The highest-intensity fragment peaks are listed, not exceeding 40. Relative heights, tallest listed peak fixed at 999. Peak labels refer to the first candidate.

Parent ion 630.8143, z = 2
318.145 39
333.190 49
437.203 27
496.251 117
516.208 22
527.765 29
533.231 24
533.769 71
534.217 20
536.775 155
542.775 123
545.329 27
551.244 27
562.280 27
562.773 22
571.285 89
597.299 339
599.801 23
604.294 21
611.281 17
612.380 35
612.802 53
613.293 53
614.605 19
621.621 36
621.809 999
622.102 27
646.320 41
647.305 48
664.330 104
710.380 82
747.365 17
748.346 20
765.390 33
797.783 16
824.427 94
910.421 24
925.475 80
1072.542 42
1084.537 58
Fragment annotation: 621.809 (p-H2O²⁺) | 597.299 (y5) | 536.775 (y9²⁺) | 542.775 (b9²⁺) | 496.251 (y4) | 664.330 (b6) | 824.427 (y7) | 571.285 (b10²⁺) | 710.380 (y6) | 925.475 (y8) | 533.769 (b9-H2O²⁺) | 1084.537 (b9) | 333.190 (y3) | 647.305 (b6-NH3) | 1072.542 (y9) | 646.320 (b6-H2O) | 318.145 (b3-H2O) | 527.765 (y9-H2O²⁺) | 562.280 (b10-H2O²⁺) | 551.244 (b5) | 437.203 (b4) | 533.231 (b5-H2O) | 562.773 (b10-NH3²⁺) | 534.217 (b5-NH3) | 748.346 (b7-NH3) | 747.365 (b7-H2O)
Candidate: STFTNITYRGT 0.99
Chemical formula: C55H85N15O19
Explained intensity: 87%
Backbone bonds with an ion: 9 of 10
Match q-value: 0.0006
Organism: Homo sapiens

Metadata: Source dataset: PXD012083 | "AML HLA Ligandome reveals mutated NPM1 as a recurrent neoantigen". Sample organism: Homo sapiens. Conditions of this sample: material: peripheral blood mononuclear cells; clinical group: acute myeloid leukemia; extract: HLA-bound peptides (immunoprecipitation). Keep in mind that nobody digested this sample with a protease before measuring it. Precursor fragmentation: CID.